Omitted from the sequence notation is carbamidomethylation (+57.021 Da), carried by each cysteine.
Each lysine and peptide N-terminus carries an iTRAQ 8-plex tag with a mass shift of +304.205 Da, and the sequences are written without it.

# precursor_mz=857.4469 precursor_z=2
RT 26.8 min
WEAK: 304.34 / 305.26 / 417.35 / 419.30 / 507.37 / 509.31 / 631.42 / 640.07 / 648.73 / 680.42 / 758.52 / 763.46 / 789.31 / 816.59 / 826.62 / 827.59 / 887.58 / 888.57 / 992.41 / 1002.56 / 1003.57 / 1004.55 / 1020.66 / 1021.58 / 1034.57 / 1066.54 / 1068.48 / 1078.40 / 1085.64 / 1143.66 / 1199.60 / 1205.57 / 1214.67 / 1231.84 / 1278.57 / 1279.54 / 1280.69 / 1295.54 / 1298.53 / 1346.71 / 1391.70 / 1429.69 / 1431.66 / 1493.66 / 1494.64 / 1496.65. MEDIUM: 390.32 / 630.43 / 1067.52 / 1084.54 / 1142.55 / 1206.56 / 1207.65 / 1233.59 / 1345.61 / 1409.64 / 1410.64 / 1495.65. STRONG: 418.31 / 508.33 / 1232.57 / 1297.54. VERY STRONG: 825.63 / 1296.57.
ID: LPDQEM(+15.99)GDGK (high, 99%)
Modified residues: oxidation on M6; Elemental formula: C58[13C]14H120N18[15N]2O25S; Precursor error: -4.2 ppm; Explained intensity: 48%; Cleavages seen: 5 of 9; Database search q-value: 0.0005; From protein: Brefeldin A-inhibited guanine nucleotide-exchange protein 2 (Arfgef2, Q7TSU1)
Assignments:
508.33: y2
680.42: y4
1084.54: y7
1296.57: y9
418.31: b1
630.43: b3
887.58: b5
1034.57: b6
1206.56: b8
1066.54: y7-H2O
1067.52: y7-NH3
1278.57: y9-H2O
390.32: a1
419.30: b1 13C
509.31: y2 13C
631.42: b3 13C
888.57: b5 13C
1068.48: y7-NH3 13C
1085.64: y7 13C
1207.65: b8 13C
1297.54: y9 13C

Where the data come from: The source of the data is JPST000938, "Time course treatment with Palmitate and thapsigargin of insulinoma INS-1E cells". Organism: Rattus rattus. Conditions of this sample: material: INS-1E insulinoma cells; strain: INS-1E. The sample was digested using trypsin. The spectra come from LTQ Orbitrap Velos, and fragmentation was by CID. Fragment tolerance: 0.5 m/z.